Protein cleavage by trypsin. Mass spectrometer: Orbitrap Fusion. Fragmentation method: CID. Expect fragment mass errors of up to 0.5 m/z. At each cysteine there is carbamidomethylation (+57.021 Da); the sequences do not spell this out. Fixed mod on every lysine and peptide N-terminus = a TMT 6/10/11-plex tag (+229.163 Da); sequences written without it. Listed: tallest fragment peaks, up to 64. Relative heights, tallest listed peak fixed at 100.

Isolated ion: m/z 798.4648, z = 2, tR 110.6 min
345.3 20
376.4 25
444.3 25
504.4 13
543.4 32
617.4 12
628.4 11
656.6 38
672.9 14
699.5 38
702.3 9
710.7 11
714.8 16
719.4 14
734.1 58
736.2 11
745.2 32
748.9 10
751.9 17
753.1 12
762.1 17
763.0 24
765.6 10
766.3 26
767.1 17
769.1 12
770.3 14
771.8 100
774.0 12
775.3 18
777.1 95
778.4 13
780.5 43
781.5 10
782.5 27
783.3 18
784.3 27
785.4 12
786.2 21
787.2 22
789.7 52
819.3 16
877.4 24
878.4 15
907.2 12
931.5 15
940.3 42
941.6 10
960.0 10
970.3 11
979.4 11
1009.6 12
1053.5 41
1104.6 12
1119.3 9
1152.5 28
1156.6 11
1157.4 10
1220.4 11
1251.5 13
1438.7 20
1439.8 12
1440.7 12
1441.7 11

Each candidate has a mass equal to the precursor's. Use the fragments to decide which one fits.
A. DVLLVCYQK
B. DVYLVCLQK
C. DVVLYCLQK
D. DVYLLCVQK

Candidate C: DVVLYCLQK.

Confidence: 0.99
Annotated peaks: 345.3 b1; 376.4 y1; 444.3 b2; 504.4 y2; 543.4 b3; 617.4 y3; 656.6 b4; 789.7 precursor-H2O(2+); 940.3 y5; 979.4 b6; 1053.5 y6; 1152.5 y7